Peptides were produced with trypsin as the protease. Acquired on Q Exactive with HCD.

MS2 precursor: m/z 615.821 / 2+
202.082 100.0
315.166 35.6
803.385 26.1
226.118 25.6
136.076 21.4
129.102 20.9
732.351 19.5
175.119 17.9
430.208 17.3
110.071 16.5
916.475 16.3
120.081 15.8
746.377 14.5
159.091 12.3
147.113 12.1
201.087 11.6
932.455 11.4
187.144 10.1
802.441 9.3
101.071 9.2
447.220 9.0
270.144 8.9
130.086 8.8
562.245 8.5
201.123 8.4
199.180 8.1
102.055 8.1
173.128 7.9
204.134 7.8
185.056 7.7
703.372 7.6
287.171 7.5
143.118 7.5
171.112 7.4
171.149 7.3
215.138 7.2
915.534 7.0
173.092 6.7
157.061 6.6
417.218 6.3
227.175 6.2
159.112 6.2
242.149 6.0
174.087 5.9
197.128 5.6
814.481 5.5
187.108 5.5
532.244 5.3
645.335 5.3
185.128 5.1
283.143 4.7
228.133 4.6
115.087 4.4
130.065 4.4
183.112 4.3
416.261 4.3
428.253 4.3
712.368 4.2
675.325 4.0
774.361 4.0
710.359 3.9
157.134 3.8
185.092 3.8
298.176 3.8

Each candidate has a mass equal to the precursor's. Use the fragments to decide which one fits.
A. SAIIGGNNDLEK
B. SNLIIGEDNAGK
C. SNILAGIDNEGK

C (SNILAGIDNEGK). Number of matched b and y ions: 2 for A, 7 for B and 11 for C.

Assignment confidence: near certain, 99%
Labelled peaks: 147.11 = y1+, 204.13 = y2+, 447.22 = y4+, 562.25 = y5+, 675.33 = y6+, 732.35 = y7+, 803.39 = y8+, 916.48 = y9+, 202.08 = b2+, 315.17 = b3+, 428.25 = b4+, 129.10 = y1-H2O+, 130.09 = y1-NH3+, 187.11 = y2-NH3+, 185.06 = b2-NH3+, 174.09 = a2+, 287.17 = a3+, 143.12 = int GI-CO, 157.13 = int LA-CO, 171.11 = int GI, 185.13 = int LA, 199.18 = int IL-CO, 227.18 = int IL, 228.13 = int NI, 242.15 = int LAG, 102.06 = imm(E)